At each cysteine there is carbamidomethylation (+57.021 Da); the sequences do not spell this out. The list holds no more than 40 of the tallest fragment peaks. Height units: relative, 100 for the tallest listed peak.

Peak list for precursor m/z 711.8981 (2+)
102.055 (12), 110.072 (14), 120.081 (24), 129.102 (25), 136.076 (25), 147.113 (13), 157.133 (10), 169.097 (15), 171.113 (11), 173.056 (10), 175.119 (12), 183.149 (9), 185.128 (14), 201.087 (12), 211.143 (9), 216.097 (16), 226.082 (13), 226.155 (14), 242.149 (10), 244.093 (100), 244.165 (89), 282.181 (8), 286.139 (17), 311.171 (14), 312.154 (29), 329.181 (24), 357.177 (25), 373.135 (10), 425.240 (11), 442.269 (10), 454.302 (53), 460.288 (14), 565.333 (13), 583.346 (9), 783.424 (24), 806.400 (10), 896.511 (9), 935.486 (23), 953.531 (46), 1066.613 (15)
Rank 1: GDALLGLAEEPLPK
Assignment confidence: very high
Molecular formula: C64H107N15O21; Theoretical neutral mass: 1421.7766 Da; Bonds covered: 10 of 13; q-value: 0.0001; Species: Neurospora crassa; Order not fixed by the main ion series: G1-D2, A8-E9, P11-L12
Marked peaks:
| m/z | ion |
|---|---|
| 147.113 | y1 |
| 244.165 | y2 |
| 454.302 | y4 |
| 583.346 | y5 |
| 783.424 | y7 |
| 896.511 | y8 |
| 953.531 | y9 |
| 1066.613 | y10 |
| 173.056 | b2 |
| 244.093 | b3 |
| 357.177 | b4 |
| 129.102 | y1-H2O |
| 226.155 | y2-H2O |
| 565.333 | y5-H2O |
| 226.082 | b3-H2O |
| 216.097 | a3 |
| 329.181 | a4 |
| 157.133 | internal-AL-CO |
| 171.113 | internal-LG |
| 183.149 | internal-PL-CO |
| 185.128 | internal-AL |
| 201.087 | internal-AE |
| 211.143 | internal-PL |
| 242.149 | internal-GLA |
| 102.055 | Imm-E |

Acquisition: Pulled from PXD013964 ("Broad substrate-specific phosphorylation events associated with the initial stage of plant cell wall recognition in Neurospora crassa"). Taxonomy: Neurospora crassa. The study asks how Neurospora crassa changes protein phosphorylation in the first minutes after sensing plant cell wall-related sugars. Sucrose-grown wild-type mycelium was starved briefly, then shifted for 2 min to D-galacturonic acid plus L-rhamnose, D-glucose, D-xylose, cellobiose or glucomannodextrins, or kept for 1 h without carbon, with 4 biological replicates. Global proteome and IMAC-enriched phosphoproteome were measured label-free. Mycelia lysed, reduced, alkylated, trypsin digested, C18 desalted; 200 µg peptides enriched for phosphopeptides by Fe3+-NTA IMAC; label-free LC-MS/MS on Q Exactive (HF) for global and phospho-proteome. Recorded for this sample: strain: FGSC 2489; genotype: wild type; medium: Vogel's salts, pre-grown on 2% sucrose; treatment: glucomannodextrins; dose: 2 mM; time: 2 minute. Protease for the digest: trypsin.